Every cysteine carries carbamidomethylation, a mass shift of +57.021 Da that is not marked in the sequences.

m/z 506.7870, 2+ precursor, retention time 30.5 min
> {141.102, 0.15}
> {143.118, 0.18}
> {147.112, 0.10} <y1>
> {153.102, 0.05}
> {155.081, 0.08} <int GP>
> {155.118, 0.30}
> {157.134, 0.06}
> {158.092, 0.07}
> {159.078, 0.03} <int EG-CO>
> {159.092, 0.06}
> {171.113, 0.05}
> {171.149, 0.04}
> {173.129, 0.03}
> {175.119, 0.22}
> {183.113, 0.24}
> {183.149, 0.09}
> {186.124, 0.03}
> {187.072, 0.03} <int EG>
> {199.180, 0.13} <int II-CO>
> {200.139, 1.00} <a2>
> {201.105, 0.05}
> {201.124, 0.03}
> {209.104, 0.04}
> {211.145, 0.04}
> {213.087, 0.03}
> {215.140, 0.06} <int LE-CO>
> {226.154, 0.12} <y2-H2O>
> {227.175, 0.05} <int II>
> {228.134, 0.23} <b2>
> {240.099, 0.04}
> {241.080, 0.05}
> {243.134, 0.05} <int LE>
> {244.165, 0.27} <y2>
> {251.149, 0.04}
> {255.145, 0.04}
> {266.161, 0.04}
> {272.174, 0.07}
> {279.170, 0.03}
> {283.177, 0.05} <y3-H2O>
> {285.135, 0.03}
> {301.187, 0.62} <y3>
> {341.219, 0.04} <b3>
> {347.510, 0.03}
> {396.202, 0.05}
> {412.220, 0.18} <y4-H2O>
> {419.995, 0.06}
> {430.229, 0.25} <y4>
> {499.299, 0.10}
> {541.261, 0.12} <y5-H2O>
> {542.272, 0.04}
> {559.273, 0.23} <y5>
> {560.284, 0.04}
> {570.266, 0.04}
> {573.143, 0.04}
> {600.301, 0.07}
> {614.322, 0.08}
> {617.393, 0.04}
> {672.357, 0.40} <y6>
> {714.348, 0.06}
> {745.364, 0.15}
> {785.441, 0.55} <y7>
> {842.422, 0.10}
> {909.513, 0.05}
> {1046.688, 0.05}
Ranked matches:
1. NIILEEGPK, secure, 99%
Formula: C45H77N11O15
Mass error: -0.6 ppm
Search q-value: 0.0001
Source protein: Pyruvate carboxylase (MMYC01_202948, A0A175WCZ7)
Neutral mass: 1011.559 Da
Order not fixed by the main ion series: N1-I2

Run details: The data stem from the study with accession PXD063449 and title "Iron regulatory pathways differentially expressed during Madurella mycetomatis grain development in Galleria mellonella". Taxonomy: Madurella mycetomatis. Experimental condition: strain: MM55; material: mycelia; treatment: iron limitation; time: 7 days; medium: iron-deplete yeast nitrogen base with glucose and glutamine, pH 6.5; extract: SDS lysate, FASP tryptic digest. The digesting enzyme was trypsin. Acquisition details: instrument Q Exactive, fragmentation HCD.